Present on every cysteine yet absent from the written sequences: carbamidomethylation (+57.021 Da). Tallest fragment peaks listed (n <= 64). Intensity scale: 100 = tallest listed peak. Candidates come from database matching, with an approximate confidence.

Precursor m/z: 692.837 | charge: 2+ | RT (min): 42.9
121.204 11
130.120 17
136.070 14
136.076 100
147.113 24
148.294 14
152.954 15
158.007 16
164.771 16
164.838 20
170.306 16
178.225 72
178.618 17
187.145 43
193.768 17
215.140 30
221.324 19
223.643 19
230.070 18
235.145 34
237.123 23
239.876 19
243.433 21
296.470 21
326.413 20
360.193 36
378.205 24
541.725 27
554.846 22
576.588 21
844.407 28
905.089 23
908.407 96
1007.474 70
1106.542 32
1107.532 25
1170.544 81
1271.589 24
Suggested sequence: ITYVNEEM[+15.9949]IEK, probability 0.99
Mods: oxidation on M8; Formula: C60H97N13O22S; Share of listed intensity explained: 51%; Bonds covered: 5 of 10; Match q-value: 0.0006; Neutral mass: 1383.659 Da
Peak labels: 147.113 [y1]; 908.407 [y7]; 1007.474 [y8]; 1170.544 [y9]; 1271.589 [y10]; 215.140 [b2]; 378.205 [b3]; 844.407 [y7-CH4SO]; 1106.542 [y9-CH4SO]; 360.193 [b3-H2O]; 187.145 [a2]; 136.076 [imm(Y)]

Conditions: The sample material stems from Plasmodium berghei ANKA. Sample details: strain: ANKA. The digesting enzyme was trypsin. Instrument used: Orbitrap Fusion Lumos.